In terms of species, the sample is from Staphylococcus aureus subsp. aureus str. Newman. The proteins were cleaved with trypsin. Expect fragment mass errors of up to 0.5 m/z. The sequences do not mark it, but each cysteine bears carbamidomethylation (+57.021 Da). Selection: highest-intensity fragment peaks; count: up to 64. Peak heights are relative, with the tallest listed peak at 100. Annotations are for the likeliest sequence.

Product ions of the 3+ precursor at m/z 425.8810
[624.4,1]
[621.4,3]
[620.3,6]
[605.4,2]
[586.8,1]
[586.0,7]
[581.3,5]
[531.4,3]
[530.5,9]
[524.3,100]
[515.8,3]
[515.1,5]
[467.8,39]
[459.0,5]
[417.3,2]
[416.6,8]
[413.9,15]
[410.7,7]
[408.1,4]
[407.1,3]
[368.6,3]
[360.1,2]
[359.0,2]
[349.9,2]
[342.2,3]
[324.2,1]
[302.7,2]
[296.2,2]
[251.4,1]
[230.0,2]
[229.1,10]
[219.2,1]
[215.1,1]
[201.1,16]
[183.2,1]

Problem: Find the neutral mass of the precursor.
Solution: Neutral mass: 1274.621 Da; formula: (m/z − 1.00728) × 3.

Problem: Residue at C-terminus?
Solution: The residue is arginine (R).

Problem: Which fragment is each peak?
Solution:
- 201.1: a_2
- 229.1: b_2
- 342.2: b_3
- 410.7: y_7++
- 467.8: y_8++
- 524.3: y_9++

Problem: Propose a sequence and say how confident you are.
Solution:
#1 DLINTDEGSRR: 99%

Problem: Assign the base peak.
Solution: m/z 524.3 is identified as y_9++, representing the last 9 residues (INTDEGSRR), charge 2+.